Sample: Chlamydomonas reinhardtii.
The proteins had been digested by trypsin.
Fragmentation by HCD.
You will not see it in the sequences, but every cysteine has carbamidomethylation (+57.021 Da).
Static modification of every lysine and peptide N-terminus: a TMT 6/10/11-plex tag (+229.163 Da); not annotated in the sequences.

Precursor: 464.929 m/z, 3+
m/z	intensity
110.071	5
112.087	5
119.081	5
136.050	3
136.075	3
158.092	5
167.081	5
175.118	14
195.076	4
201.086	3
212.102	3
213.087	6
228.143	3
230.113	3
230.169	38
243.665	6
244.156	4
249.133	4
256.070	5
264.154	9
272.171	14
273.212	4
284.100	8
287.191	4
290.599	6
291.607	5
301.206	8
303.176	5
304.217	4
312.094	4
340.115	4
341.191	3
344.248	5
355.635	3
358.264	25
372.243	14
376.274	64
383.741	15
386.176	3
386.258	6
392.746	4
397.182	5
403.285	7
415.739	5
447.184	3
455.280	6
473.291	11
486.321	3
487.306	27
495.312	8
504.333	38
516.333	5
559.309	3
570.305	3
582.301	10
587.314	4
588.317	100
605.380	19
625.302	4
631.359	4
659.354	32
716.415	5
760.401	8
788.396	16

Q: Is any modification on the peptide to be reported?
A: No, there is none to report.

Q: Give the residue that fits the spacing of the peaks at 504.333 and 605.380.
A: It works out to 101.047, which fits threonine (T) (residue mass 101.048).

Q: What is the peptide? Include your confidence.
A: AATDAETQK
Estimated confidence: firm

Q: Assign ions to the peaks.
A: b4 = 588.32, y1 = 376.27, cleaved tag = 230.17, y2 = 504.33, b5 = 659.35, y2-17 = 487.31, y1-18 = 358.26, y3 = 605.38, b6 = 788.40, b2 = 372.24, b3 = 473.29, b1 = 301.21, a6 = 760.40, b3-18 = 455.28, a2 = 344.25, y4-18 = 716.42, y2-17^2+ = 244.16, a5 = 631.36, a1 = 273.21, int. AE = 201.09, y2-18 = 486.32, int. TQ = 230.11, int. TQ-18 = 212.10, b4-18 = 570.31

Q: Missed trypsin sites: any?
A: No, none.

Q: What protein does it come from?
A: PPM-type phosphatase domain-containing protein (CHLRE_01g030200v5, A8HQG8), residues 38 to 46.

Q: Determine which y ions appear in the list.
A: y1, y2 and y3.

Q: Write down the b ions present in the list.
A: b1, b2, b3, b4, b5 and b6.